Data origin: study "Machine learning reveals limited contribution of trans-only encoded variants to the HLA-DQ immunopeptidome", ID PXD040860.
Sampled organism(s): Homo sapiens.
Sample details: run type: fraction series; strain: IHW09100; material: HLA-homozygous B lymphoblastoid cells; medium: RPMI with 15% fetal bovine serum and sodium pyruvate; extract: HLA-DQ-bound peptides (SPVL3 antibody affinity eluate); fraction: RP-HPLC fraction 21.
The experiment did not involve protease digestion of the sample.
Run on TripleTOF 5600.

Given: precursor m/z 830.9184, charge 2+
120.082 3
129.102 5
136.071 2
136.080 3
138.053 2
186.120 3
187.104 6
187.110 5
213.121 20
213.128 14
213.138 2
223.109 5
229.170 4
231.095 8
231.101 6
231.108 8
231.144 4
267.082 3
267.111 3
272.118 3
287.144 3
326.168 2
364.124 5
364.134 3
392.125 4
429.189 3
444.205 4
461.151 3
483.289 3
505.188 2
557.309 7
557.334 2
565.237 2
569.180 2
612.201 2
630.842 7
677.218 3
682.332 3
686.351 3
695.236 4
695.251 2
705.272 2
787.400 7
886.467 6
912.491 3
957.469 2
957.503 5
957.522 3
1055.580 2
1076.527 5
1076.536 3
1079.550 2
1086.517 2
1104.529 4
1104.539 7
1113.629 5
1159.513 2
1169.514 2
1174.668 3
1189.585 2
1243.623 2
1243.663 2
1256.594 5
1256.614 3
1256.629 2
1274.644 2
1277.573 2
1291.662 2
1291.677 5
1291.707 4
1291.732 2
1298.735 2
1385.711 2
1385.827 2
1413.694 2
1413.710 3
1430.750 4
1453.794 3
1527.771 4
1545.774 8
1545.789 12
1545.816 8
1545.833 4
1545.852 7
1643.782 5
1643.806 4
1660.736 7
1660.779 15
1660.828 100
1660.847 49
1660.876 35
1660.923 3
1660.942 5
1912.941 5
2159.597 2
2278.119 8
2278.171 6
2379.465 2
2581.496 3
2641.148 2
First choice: DVGEFRAVTELGRPD
ID confidence: secure
Modified residues: none
Elemental formula: C71H113N21O25
Theoretical neutral mass: 1659.8216 Da
Backbone bonds with an ion: 12 of 14
Fragment ions:
* 120.082 = immonium F
* 187.110 = a2
* 231.095 = y2
* 272.118 = b3
* 557.309 = y5
* 630.842 = y11^2
* 686.351 = y6
* 787.400 = y7
* 886.467 = y8
* 957.469 = b9-H2O
* 957.503 = y9
* 1076.536 = a10
* 1086.517 = b10-H2O
* 1104.529 = b10
* 1113.629 = y10
* 1243.623 = y11-NH3
* 1256.629 = b12-H2O
* 1274.644 = b12
* 1413.710 = b13-NH3
* 1430.750 = b13
* 1527.771 = b14
* 1545.789 = y14
* 1660.828 = prec